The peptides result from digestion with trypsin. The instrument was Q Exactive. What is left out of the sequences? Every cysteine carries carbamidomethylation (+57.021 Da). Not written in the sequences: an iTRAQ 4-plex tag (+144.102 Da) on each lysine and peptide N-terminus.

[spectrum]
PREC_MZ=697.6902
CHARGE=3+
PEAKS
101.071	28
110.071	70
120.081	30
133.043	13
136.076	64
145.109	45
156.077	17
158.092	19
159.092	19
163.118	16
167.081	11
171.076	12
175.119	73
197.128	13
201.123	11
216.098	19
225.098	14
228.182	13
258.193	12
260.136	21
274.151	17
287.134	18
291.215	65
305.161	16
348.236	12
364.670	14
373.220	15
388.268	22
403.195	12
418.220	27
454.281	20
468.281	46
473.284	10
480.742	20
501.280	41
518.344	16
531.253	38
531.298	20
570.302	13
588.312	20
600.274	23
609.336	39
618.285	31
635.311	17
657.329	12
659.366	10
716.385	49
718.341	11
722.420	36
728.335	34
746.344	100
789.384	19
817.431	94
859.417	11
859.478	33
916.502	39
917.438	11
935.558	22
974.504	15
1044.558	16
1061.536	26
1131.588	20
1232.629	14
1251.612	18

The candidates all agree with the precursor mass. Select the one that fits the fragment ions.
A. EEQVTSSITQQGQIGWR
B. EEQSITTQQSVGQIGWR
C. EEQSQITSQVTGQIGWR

Result: C, EEQSQITSQVTGQIGWR. How many b and y ions match? 8 for A, 10 for B and 15 for C.

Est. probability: 99%
Peak labels: immonium Q at 101.071, cleaved tag at 145.109, y1-NH3 at 158.092, immonium W at 159.092, y1 at 175.119, b1 at 274.151, int. TGQ at 287.134, b2 at 403.195, y3 at 418.220, b3 at 531.253, y4 at 531.298, b4-H2O at 600.274, b4 at 618.285, y5 at 659.366, y6 at 716.385, b5-H2O at 728.335, b5 at 746.344, y7 at 817.431, y8 at 916.502, y9 at 1044.558, y10 at 1131.588, y11 at 1232.629